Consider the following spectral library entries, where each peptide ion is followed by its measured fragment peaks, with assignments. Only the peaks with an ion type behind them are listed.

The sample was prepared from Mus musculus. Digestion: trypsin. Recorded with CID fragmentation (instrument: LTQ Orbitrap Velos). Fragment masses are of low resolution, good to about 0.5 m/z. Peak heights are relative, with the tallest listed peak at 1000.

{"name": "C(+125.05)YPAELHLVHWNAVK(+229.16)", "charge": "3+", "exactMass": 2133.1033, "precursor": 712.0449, "mz_values": [376.3, 475.3, 489.3, 492.5, 527.2, 541.7, 546.3, 582.0, 598.4, 644.7, 660.4, 661.3, 667.2, 689.3, 723.6, 788.1, 795.1, 830.6, 846.4, 872.2, 939.4], "intensity_values": [538, 283, 162, 250, 170, 190, 272, 778, 243, 340, 368, 178, 552, 256, 311, 230, 411, 699, 445, 1000, 164], "assignment": ["y1+", "y2+", "b3+", "y6++ or b11+++", "b8++", "y7++", "y3+", "y13+++", "y8++", "b10++", "y4+", "y4+ 13C", "y9++", "b5+", "y10++", "y11++", "b12++", "b13++", "y5+", "y13++", "b7+"]}
Confidence: very high